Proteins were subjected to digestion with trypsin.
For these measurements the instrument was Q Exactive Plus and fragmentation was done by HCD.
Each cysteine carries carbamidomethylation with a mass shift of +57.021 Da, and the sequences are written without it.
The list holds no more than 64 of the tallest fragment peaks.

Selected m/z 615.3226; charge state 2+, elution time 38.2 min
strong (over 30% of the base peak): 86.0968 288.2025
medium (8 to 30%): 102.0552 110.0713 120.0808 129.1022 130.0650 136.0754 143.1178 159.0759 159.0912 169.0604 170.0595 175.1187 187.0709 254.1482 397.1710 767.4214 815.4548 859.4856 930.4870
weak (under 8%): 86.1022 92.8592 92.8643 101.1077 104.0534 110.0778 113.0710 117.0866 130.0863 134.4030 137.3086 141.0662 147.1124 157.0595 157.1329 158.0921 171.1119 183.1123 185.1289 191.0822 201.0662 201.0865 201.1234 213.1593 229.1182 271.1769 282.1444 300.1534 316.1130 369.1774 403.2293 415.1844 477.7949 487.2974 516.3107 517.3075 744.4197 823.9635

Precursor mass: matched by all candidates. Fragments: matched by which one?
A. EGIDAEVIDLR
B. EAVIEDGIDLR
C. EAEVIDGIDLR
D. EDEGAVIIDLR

The answer is A. The counts of b and y ions that match are 10 for A, 7 for B, 5 for C and 4 for D.

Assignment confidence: 99%
Fragment assignments:
- 86.0968: imm(L/I)
- 102.0552: a1
- 143.1178: internal GI-CO
- 158.0921: y1-NH3
- 159.0759: a2
- 169.0604: b2-H2O
- 171.1119: internal GI
- 175.1187: y1
- 187.0709: b2
- 201.0865: internal AE
- 201.1234: internal ID-CO
- 213.1593: internal VI
- 229.1182: internal ID
- 271.1769: y2-NH3
- 282.1444: b3-H2O
- 288.2025: y2
- 300.1534: b3
- 316.1130: internal DAE
- 397.1710: b4-H2O
- 403.2293: y3
- 415.1844: b4
- 516.3107: y4
- 744.4197: y6
- 815.4548: y7
- 930.4870: y8